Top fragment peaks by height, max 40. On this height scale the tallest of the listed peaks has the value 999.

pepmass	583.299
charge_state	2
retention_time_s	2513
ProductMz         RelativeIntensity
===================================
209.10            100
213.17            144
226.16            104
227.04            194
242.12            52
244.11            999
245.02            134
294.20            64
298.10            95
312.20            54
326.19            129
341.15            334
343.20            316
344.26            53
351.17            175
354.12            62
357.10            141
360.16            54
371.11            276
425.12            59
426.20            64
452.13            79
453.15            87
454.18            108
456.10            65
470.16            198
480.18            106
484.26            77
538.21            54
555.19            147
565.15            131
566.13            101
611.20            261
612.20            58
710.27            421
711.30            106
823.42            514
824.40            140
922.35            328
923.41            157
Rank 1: DQVIVMEGFK
Match confidence: secure, 99%
PTMs: none | Chemical formula: C52H84N12O16S | Bonds covered: 7 of 9 | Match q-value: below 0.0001 | Observed mass: 1164.583 Da
Matched peaks:
mz,ion
226.16,b2-H2O
227.04,b2-NH3
244.11,b2
294.20,y2
326.19,b3-NH3
343.20,b3
351.17,y3
456.10,b4
480.18,y4
538.21,b5-NH3
555.19,b5
611.20,y5
612.20,y5 iso1
710.27,y6
711.30,y6 iso1
823.42,y7
824.40,y7 iso1
922.35,y8
923.41,y8 iso1

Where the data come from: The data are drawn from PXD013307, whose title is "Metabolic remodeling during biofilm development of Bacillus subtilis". This sample is of Bacillus subtilis subsp. subtilis NCIB 3610 = ATCC 6051 = DSM 10 origin. Sample details: strain: NCIB 3610; material: pellicle biofilm cells; time: 32 h. Digestion enzyme: trypsin. MS2 fragmentation method: HCD. Fragment m/z values are accurate only to about 0.5.